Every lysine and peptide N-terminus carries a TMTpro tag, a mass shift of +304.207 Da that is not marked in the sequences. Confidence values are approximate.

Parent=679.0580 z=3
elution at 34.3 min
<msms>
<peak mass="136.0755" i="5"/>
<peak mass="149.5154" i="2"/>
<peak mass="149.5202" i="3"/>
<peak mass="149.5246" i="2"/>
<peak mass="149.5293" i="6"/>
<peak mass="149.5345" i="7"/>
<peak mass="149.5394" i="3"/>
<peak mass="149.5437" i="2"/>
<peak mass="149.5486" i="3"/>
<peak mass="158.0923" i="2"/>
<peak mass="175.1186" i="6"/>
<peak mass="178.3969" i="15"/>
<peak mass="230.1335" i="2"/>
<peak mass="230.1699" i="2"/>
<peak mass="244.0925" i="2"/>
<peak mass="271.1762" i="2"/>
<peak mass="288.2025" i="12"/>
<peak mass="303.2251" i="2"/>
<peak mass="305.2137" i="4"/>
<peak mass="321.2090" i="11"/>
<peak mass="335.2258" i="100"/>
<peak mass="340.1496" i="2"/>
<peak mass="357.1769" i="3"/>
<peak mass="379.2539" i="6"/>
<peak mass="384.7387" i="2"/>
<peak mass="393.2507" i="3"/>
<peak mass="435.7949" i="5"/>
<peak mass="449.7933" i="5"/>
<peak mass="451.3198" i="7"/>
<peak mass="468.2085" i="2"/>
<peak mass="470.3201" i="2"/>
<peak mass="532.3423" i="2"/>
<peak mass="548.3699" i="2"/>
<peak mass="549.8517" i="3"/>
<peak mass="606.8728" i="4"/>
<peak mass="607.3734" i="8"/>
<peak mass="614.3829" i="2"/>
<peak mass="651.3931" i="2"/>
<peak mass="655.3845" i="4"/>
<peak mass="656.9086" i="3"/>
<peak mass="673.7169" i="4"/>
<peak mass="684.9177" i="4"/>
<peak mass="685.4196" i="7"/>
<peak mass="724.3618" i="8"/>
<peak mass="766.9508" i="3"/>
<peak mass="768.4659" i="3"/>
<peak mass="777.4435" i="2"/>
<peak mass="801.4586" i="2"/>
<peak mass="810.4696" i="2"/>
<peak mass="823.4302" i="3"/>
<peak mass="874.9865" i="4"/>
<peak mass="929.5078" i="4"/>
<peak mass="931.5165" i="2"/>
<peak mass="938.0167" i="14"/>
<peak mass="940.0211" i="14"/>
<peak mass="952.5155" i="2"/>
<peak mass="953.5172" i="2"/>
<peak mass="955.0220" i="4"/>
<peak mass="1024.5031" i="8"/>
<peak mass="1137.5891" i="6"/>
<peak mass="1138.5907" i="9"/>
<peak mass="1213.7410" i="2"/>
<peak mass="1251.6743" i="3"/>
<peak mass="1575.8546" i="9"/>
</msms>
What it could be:
1) RPNLIISNVGYSELR (99%)
Modifications: only the fixed ones | Calculated monoisotopic mass: 2034.1547 Da | Error: -1.2 ppm | Matched intensity: 22% | Bonds covered: 9 of 14 | Organism: Saccharomyces cerevisiae | Neutral mass: 2034.152 Da | Stretches of unproven order: R1-L4, Y11-E13
Marked peaks: 175.12 y1; 288.20 y2; 724.36 y6; 823.43 y7; 1024.50 y9; 1137.59 y10; 393.25 b4^2; 449.79 b5^2; 549.85 b7^2; 606.87 b8^2; 684.92 b10^2; 158.09 y1-NH3; 271.18 y2-NH3; 655.38 b3-NH3; 768.47 b4-NH3; 384.74 b4-NH3^2; 801.46 b12-NH3^2; 136.08 immonium Y; 305.21 whole tag

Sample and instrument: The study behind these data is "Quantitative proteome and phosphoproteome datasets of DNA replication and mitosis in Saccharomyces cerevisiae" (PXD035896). The sample comes from Saccharomyces cerevisiae. Cells harvested by centrifugation, rinsed with 20% TCA, digested, TMT-labelled and multiplexed; proteome and phosphopeptide-enriched fractions analysed on Orbitrap Fusion Lumos and Orbitrap Eclipse. The proteins had been digested by trypsin. MS2 fragmentation method: HCD.